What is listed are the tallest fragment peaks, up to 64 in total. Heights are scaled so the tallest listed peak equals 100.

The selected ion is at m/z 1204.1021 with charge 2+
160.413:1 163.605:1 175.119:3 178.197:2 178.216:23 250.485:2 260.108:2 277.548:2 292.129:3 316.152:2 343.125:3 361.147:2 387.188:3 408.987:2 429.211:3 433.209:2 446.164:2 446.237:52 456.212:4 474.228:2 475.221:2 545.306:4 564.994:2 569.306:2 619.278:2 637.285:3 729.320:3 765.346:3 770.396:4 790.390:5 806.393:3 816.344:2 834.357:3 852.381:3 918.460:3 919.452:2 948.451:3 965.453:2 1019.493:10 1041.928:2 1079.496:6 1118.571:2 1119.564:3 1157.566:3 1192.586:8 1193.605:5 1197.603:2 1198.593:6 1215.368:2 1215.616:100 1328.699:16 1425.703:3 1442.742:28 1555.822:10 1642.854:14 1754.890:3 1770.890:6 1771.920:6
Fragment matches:
y1	175.119
internal-YQ	292.129
b3	316.152
b4	387.188
y4-NH3	429.211
y4	446.237
b5-H2O	456.212
b5	474.228
y5	545.306
b6-H2O	619.278
b6	637.285
b7	765.346
y7	790.390
b8-H2O	834.357
b8	852.381
y8	918.460
b9	965.453
y9	1019.493
b10	1079.496
y10	1118.571
y10 M+1	1119.564
b11	1192.586
y11-H2O	1197.603
y11-NH3	1198.593
y11	1215.616
y12	1328.699
y13-NH3	1425.703
y13	1442.742
y14	1555.822
y15	1642.854
y16	1770.890
Possible identities:
- LSDASYQSINIPVTQNMVPSSR, confident, 99%
PTMs: none; Elemental formula: C102H167N29O36S; Calculated mass: 2406.1849 Da; Error: +2.0 ppm; Explained intensity: 79%; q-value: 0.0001

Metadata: Material from Macaca mulatta was analysed. Recorded for this sample: material: depleted plasma; health: cortical injury of primary motor cortex; time: 14 days after injury (before second infusion). The protease used was trypsin. Tandem mass spectra were obtained on Orbitrap Fusion Lumos by means of HCD fragmentation.